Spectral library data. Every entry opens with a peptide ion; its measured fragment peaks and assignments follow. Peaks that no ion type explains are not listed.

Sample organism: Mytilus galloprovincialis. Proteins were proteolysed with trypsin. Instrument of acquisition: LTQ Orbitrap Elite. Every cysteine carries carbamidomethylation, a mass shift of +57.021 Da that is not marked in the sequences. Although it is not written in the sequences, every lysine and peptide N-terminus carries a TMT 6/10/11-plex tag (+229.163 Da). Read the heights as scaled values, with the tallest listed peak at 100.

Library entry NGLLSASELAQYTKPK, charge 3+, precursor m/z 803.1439
101.071 (5) "immonium Q"
136.076 (14) "immonium Y"
230.170 (100) "tag ion"
344.213 (11) "b_1"
376.276 (18) "y_1"
401.234 (16) "b_2"
473.328 (81) "y_2"
486.325 (13) "a_3"
514.318 (38) "b_3"
627.402 (41) "b_4"
696.423 (10) "b_5-18"
714.434 (27) "b_5"
785.470 (21) "b_6"
830.586 (11) "y_3"
854.486 (10) "b_7-18"
872.507 (21) "b_7"
931.635 (35) "y_4"
973.546 (11) "a_8"
983.541 (7) "b_8-18"
1001.544 (86) "b_8"
1094.698 (16) "y_5"
1114.632 (39) "b_9"
1185.674 (17) "b_10"
1222.754 (10) "y_6"
1293.800 (26) "y_7"
1313.718 (20) "b_11"
Confidence in the match: 0.99

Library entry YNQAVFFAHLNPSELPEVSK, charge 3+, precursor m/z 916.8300
110.071 (60) "immonium H"
120.080 (28) "immonium F"
181.108 (4) "int(AH-28)"
209.102 (3) "int(AH)"
212.102 (4) "int(NP)"
227.102 (4) "int(PE)"
230.169 (20) "tag ion"
314.133 (4) "int(PSE)"
376.273 (11) "y_1"
463.308 (14) "y_2"
507.276 (3) "b_2"
562.374 (9) "y_3"
635.333 (15) "b_3"
691.416 (3) "y_4"
706.370 (37) "b_4"
777.439 (3) "a_5"
788.469 (74) "y_5"
805.438 (69) "b_5"
901.551 (11) "y_6"
924.510 (8) "a_6"
952.505 (60) "b_6"
1071.577 (11) "a_7"
1099.576 (54) "b_7"
1117.620 (10) "y_8"
1142.621 (3) "a_8"
1170.611 (100) "b_8"
1214.681 (16) "y_9"
1307.661 (4) "b_9"
1308.675 (6) "b_9 M+1"
1328.716 (7) "y_10"
1441.794 (9) "y_11"
Confidence in the match: 0.99

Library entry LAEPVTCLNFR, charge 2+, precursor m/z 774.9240
120.081 (9) "immonium F"
133.043 (8) "immonium C(cam)"
175.119 (36) "y_1"
230.170 (100) "tag ion"
305.161 (7) "y_2-17"
315.259 (30) "a_1"
343.254 (30) "b_1"
414.291 (22) "b_2"
419.206 (6) "y_3-17"
436.232 (6) "y_3"
515.339 (6) "a_3"
543.334 (35) "b_3"
640.390 (7) "b_4"
711.461 (8) "a_5"
739.454 (26) "b_5"
822.487 (10) "b_6-18"
840.504 (12) "b_6"
989.487 (7) "y_8-17"
1006.511 (83) "y_8"
1135.550 (20) "y_9"
1206.594 (54) "y_10"
Confidence in the match: 0.99